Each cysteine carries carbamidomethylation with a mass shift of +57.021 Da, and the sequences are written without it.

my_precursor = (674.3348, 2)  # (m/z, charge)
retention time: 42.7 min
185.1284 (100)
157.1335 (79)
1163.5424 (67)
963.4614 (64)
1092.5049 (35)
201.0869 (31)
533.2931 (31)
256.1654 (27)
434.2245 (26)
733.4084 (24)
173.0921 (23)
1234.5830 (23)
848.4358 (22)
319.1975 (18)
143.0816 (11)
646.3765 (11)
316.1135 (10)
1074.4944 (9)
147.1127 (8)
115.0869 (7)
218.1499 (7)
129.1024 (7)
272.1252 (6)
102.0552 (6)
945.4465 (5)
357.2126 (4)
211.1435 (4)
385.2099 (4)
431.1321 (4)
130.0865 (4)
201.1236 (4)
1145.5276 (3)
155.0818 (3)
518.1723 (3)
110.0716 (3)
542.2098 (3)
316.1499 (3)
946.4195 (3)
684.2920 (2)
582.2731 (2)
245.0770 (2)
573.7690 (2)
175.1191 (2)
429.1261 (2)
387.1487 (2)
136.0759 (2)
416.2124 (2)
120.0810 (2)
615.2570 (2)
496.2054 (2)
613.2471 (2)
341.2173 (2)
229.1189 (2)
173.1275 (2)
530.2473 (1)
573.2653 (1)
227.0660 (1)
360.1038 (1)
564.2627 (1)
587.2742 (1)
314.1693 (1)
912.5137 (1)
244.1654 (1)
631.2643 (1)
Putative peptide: LAAEDDSLVDTAK (prob. 0.99)
Elemental formula: C56H94N14O24; Error: -1.1 ppm; Share of listed intensity explained: 93%; Bonds covered: 12 of 12; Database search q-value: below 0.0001; Measured neutral mass: 1346.655 Da; Residues whose order the peaks leave open: none
Ions assigned: y1 (147.1127) | y2 (218.1499) | y3 (319.1975) | y4 (434.2245) | y5 (533.2931) | y6 (646.3765) | y7 (733.4084) | y8 (848.4358) | y9 (963.4614) | y10 (1092.5049) | y11 (1163.5424) | y11++ (582.2731) | y12 (1234.5830) | b2 (185.1284) | b3 (256.1654) | b4 (385.2099) | b6 (615.2570) | y1-H2O (129.1024) | y1-NH3 (130.0865) | y2-NH3 (201.1236) | y4-H2O (416.2124) | y9-H2O (945.4465) | y10-H2O (1074.4944) | y11-H2O (1145.5276) | y11-H2O++ (573.2653) | a2 (157.1335) | a4 (357.2126) | AA-CO internal (115.0869) | AA internal (143.0816) | TA-H2O internal (155.0818) | TA internal (173.0921) | AE internal (201.0869) | ED-H2O internal (227.0660) | ED internal (245.0770) | AAE internal (272.1252) | AED internal (316.1135) | DSL internal (316.1499) | EDD internal (360.1038) | AAED internal (387.1487) | imm E (102.0552)

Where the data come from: Species sampled: Methylocystis hydrogenophila. The sample: strain: SC2; material: cells. Protein digestion was performed with trypsin. Tandem mass spectra were obtained on Q Exactive.